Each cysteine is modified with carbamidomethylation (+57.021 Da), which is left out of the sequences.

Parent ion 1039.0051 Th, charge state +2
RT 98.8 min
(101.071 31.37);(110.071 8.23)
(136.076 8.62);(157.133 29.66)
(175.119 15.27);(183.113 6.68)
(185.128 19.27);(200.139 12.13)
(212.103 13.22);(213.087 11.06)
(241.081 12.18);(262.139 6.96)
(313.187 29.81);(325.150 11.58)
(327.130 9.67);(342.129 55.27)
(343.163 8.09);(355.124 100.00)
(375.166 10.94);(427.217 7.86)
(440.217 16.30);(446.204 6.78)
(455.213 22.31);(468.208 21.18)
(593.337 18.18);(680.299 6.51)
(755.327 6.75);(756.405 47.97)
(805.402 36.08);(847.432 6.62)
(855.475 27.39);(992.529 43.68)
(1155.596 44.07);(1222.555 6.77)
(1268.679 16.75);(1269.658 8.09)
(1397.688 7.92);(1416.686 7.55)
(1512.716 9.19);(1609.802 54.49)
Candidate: [-17.0265]-QENLPDEIYHVYSFALR [99%]
PTMs: cyclisation to pyroglutamate on the N-terminus | Precursor mass error: +0.2 ppm | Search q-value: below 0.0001 | Source protein: N-terminal Xaa-Pro-Lys N-methyltransferase 1 (NTMT1, Q9BV86) | Position in protein: 207-223 | Organism: Homo sapiens | Measured neutral mass: 2075.996 Da
Peak identities: 101.071 (imm Q); 110.071 (imm H); 136.076 (imm Y); 157.133 (internal-AL-CO); 175.119 (y1); 185.128 (internal-AL); 213.087 (a2); 241.081 (b2); 327.130 (a3); 342.129 (internal-PDE); 355.124 (b3); 440.217 (a4); 455.213 (internal-LPDE); 468.208 (b4); 593.337 (y5); 756.405 (y6); 805.402 (y13(2+)); 855.475 (y7); 992.529 (y8); 1155.596 (y9); 1268.679 (y10); 1609.802 (y13)

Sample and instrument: The specimen is from Homo sapiens. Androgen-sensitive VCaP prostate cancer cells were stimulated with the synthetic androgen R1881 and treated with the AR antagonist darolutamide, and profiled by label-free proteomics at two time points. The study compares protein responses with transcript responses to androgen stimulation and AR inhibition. Sample conditions: strain: VCaP; material: prostate cancer cell line. The proteins underwent trypsin digestion. The peptide ions were fragmented by HCD; the mass spectrometer was Q Exactive Plus.